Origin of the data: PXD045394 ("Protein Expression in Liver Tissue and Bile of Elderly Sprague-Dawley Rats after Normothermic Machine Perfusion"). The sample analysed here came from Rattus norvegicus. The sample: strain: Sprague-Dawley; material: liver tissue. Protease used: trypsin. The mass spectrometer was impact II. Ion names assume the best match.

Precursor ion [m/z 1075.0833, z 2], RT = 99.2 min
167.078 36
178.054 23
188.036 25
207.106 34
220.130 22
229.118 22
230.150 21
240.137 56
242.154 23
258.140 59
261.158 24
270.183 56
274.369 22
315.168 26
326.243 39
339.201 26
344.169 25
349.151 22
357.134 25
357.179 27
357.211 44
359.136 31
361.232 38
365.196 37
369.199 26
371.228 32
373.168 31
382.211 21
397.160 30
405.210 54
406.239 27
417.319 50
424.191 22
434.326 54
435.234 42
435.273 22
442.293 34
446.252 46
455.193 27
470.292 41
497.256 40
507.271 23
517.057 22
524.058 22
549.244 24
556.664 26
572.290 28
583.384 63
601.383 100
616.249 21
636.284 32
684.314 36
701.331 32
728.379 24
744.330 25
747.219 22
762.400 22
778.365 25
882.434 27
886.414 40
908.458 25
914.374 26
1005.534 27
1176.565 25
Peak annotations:
m/z 258.140: b3
m/z 371.228: b4
m/z 470.292: b5
m/z 583.384: b6
m/z 507.271: y4-NH3
m/z 240.137: b3-H2O
m/z 230.150: a3
Call: GSLLVLGSANVDESLLGYLTK
Conf.: weak
Runners-up: none